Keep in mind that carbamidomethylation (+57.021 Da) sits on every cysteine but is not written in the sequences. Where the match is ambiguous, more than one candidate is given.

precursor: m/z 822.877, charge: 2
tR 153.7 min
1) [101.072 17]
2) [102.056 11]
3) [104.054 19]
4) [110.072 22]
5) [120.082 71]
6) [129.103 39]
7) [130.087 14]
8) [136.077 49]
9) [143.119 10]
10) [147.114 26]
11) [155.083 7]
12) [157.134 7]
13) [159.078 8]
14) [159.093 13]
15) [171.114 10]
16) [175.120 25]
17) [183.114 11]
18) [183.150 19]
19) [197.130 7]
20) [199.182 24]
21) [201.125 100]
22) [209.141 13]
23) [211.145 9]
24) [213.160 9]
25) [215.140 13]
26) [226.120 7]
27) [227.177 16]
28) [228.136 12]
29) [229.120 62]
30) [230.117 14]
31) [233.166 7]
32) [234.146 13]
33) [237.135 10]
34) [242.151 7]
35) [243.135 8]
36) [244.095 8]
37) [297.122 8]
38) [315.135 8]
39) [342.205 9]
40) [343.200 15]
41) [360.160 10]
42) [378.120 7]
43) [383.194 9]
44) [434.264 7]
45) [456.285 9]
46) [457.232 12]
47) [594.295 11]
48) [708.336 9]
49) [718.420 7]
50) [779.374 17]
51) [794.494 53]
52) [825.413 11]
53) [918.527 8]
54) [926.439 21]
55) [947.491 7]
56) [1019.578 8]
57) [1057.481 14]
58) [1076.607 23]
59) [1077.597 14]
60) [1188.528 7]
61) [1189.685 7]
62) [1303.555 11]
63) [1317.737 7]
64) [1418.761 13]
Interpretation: DILDMMFANCSLSK (99%)
PTMs: only the fixed ones
Formula: C69H113N17O23S3
Calculated monoisotopic mass: 1643.7357 Da
Explained intensity: 45%
Bond coverage: 11 of 13
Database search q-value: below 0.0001
Taxon: Candida albicans
Order not shown by the fragments: D1-I2, S11-L12
Marked peaks:
1) [101.072 17] = ?
2) [102.056 11] = ?
3) [104.054 19] = imm(M)
4) [110.072 22] = ?
5) [120.082 71] = imm(F)
6) [129.103 39] = y1-H2O+
7) [130.087 14] = y1-NH3+
8) [136.077 49] = ?
9) [143.119 10] = ?
10) [147.114 26] = y1+
11) [155.083 7] = ?
12) [157.134 7] = ?
13) [159.078 8] = ?
14) [159.093 13] = ?
15) [171.114 10] = ?
16) [175.120 25] = ?
17) [183.114 11] = ?
18) [183.150 19] = ?
19) [197.130 7] = ?
20) [199.182 24] = ?
21) [201.125 100] = a2+
22) [209.141 13] = ?
23) [211.145 9] = ?
24) [213.160 9] = ?
25) [215.140 13] = ?
26) [226.120 7] = ?
27) [227.177 16] = ?
28) [228.136 12] = ?
29) [229.120 62] = b2+
30) [230.117 14] = ?
31) [233.166 7] = ?
32) [234.146 13] = y2+
33) [237.135 10] = ?
34) [242.151 7] = ?
35) [243.135 8] = ?
36) [244.095 8] = ?
37) [297.122 8] = ?
38) [315.135 8] = ?
39) [342.205 9] = b3+
40) [343.200 15] = ?
41) [360.160 10] = int LDM
42) [378.120 7] = int DMM
43) [383.194 9] = ?
44) [434.264 7] = y4+
45) [456.285 9] = ?
46) [457.232 12] = b4+
47) [594.295 11] = y5+
48) [708.336 9] = y6+
49) [718.420 7] = ?
50) [779.374 17] = y7+
51) [794.494 53] = ?
52) [825.413 11] = ?
53) [918.527 8] = ?
54) [926.439 21] = y8+
55) [947.491 7] = ?
56) [1019.578 8] = ?
57) [1057.481 14] = y9+
58) [1076.607 23] = ?
59) [1077.597 14] = ?
60) [1188.528 7] = y10+
61) [1189.685 7] = ?
62) [1303.555 11] = y11+
63) [1317.737 7] = ?
64) [1418.761 13] = ?

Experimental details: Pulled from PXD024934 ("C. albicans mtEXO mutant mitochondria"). The sample was sourced from Candida albicans. Sample conditions: material: isolated mitochondria; extract: FASP trypsin digest. For digestion, trypsin was used. Fragment spectra were generated by HCD and measured on LTQ Orbitrap Elite.